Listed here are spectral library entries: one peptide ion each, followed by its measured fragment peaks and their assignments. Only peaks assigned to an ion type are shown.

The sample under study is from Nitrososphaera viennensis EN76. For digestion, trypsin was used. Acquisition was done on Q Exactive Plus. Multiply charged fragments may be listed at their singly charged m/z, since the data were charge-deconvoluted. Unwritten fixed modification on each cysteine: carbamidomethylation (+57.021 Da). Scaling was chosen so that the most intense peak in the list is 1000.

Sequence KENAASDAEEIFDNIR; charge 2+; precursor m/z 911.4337
175.119|93 = y1
186.087|12 = internal NA
240.134|127 = b2-H2O
241.119|15 = b2-NH3
258.145|37 = b2
288.205|14 = y2
355.161|55 = b3-NH3
372.188|26 = b3
402.246|237 = y3
426.202|22 = b4-NH3
443.226|32 = b4
486.268|22 = a5
497.239|20 = b5-NH3
514.262|100 = b5
517.273|52 = y4
601.298|28 = b6
664.338|83 = y5
716.318|104 = b7
777.422|53 = y6
787.355|16 = b8
906.467|82 = y7
1035.511|84 = y8
1106.545|230 = y9
1221.570|126 = y10
1308.608|403 = y11
1379.640|279 = y12
1420.603|14 = b13
1450.670|102 = y13
1564.723|227 = y14
1693.792|71 = y15
1821.863|1000 = parent
P(correct): 0.99

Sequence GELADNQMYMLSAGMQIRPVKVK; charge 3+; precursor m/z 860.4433
185.128|237 = internal LA
187.071|785 = b2
243.109|179 = internal NQ
246.181|93 = y2
295.111|160 = internal MY
300.156|1000 = b3
578.354|96 = y10^2
657.392|564 = y12^2
711.302|105 = b7-NH3
713.932|114 = y13^2
728.312|103 = b7
779.455|284 = y14^2
1140.594|237 = y20^2
1155.691|355 = y10
1226.726|120 = y11
1313.768|621 = y12
1720.946|694 = y15
1852.010|833 = y16
2209.130|493 = y19
P(correct): 0.99

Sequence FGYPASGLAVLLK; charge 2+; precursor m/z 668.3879
120.081|139 = immonium F
129.102|40 = y1-H2O
130.086|23 = y1-NH3
136.076|1000 = immonium Y
141.103|90 = internal PA-CO
147.113|62 = y1
169.097|107 = internal PA
177.102|18 = a2
185.127|12 = internal LA
205.097|121 = b2
256.130|16 = internal PAS
260.197|46 = y2
368.159|15 = b3
373.280|23 = y3
472.348|15 = y4
475.805|21 = y10-H2O^2
497.271|51 = internal PASGLA
543.385|17 = y5
713.490|23 = y7
800.523|183 = y8
871.559|127 = y9
968.613|526 = y10
P(correct): 0.99